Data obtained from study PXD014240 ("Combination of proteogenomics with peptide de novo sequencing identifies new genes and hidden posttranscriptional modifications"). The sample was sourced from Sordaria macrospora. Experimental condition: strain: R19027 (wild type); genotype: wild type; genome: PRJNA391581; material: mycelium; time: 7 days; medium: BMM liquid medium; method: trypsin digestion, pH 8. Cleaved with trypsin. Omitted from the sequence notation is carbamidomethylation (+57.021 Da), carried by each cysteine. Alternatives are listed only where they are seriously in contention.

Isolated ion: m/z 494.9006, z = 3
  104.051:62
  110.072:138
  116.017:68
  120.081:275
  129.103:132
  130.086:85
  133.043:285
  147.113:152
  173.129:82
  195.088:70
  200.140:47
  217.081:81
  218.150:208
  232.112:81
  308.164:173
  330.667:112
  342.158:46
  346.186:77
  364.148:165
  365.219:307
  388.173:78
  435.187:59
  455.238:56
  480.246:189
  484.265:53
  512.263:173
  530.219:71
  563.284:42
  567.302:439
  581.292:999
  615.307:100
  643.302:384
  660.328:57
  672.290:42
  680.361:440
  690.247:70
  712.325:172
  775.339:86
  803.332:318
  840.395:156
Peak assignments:
m/z 104.051: imm(M)
m/z 110.072: imm(H)
m/z 120.081: imm(F)
m/z 129.103: y1-H2O
m/z 130.086: y1-NH3
m/z 133.043: imm(C(cam))
m/z 147.113: y1
m/z 195.088: int. GH
m/z 200.140: y2-H2O
m/z 217.081: int. TD
m/z 218.150: y2
m/z 232.112: y4-NH3++
m/z 342.158: int. GHF
m/z 364.148: int. TDF
m/z 365.219: y3
m/z 435.187: int. TDFA
m/z 455.238: b4
m/z 480.246: y4
m/z 484.265: a5
m/z 512.263: b5
m/z 563.284: y5-H2O
m/z 581.292: y5
m/z 615.307: a6
m/z 643.302: b6
m/z 680.361: y6
m/z 775.339: a7
m/z 803.332: b7
m/z 840.395: y7
Top candidate: LGHFGMCVTDFAK
Reliability: very high
Chemical formula: C66H99N17O18S2
Monoisotopic mass: 1481.6795 Da
Protein: VOC domain-containing protein (SMACR_03010, A0A8S8ZFN0)
Taxon: Sordaria macrospora